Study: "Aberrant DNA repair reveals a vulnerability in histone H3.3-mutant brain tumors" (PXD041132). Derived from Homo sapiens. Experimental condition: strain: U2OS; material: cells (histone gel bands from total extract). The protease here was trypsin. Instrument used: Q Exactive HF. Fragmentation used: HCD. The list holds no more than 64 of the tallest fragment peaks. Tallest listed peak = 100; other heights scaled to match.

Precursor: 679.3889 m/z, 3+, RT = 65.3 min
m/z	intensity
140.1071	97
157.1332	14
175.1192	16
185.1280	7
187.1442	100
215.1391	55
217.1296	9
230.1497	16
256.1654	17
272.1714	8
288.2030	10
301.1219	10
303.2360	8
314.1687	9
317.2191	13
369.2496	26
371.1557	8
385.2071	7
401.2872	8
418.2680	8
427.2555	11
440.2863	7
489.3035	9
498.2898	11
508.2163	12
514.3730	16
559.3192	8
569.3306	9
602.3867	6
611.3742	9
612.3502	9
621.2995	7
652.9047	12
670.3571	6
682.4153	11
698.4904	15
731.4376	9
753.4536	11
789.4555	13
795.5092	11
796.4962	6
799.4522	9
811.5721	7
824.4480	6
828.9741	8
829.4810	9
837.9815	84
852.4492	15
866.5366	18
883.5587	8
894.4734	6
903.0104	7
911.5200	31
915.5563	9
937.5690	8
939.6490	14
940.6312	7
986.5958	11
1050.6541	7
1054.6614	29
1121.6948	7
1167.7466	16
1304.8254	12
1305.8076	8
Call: TLFPGTDHIDQLK(prop)LILR [good]
Formula: C94H154N24O26; Mass error: -0.9 ppm; Share of listed intensity explained: 47%; Cleavages seen: 12 of 16; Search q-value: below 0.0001; Order not fixed by the main ion series: T1-L2, G5-D7, D10-Q11
Fragment ions:
mz,ion
175.1192,y1
187.1442,a2
215.1391,b2
288.2030,y2
371.1557,internal-PGTD
401.2872,y3
508.2163,internal-PGTDH
514.3730,y4
621.2995,internal-PGTDHI
652.9047,y10++
698.4904,y5
789.4555,y13++
811.5721,y6
828.9741,y14-H2O++
829.4810,y14-H2O++ M+1
837.9815,y14++
903.0104,y15-NH3++
911.5200,y15++
1054.6614,y8
1167.7466,y9